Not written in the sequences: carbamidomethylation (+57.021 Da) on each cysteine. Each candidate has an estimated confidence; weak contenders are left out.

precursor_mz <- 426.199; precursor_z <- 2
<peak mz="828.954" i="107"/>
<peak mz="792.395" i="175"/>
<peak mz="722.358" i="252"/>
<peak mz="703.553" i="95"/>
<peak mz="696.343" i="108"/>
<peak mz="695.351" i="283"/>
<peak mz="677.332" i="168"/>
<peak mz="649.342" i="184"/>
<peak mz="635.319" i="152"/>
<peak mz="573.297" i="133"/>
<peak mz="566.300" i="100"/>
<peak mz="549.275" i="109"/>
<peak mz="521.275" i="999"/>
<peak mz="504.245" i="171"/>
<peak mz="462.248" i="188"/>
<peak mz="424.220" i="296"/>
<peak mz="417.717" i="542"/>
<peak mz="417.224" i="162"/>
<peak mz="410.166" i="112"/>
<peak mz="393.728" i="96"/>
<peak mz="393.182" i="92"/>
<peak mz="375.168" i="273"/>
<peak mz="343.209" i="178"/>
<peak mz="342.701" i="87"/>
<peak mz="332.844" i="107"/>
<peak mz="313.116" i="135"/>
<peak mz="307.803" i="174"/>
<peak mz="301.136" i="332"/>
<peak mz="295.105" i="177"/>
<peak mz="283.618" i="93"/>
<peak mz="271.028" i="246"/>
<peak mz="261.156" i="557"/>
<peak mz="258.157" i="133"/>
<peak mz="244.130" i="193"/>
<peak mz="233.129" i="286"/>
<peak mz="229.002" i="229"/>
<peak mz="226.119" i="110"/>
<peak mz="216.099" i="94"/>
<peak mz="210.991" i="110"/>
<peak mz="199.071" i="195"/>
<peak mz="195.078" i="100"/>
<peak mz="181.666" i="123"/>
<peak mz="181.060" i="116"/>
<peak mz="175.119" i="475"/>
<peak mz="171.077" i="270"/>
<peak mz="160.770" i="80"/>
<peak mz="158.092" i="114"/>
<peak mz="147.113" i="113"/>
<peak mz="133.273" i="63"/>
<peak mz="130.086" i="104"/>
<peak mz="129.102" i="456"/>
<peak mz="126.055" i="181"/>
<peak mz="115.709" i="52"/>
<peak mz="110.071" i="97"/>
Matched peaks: y1-H2O 129.102; y1-NH3 130.086; y1 147.113; b2-H2O 199.071; y2-NH3 244.130; y2 261.156; b3-H2O 313.116; int. NPY 375.168; b4-H2O 410.166; y3 424.220; y4-NH3 504.245; y4 521.275; y5 635.319; y6 722.358
Likeliest peptide: ESNPYNK, 0.99
Elemental formula: C36H54N10O14; Share of listed intensity explained: 38%; Backbone bonds with an ion: 6 of 6; Source protein: ATP-dependent Clp protease proteolytic subunit 2 (clpP2, P9WPC3)

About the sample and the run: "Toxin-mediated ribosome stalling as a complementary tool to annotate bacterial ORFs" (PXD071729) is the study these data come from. Sampled organism(s): Mycobacterium tuberculosis H37Rv. Proteins were subjected to digestion with trypsin. Note that the instrument was Orbitrap Eclipse.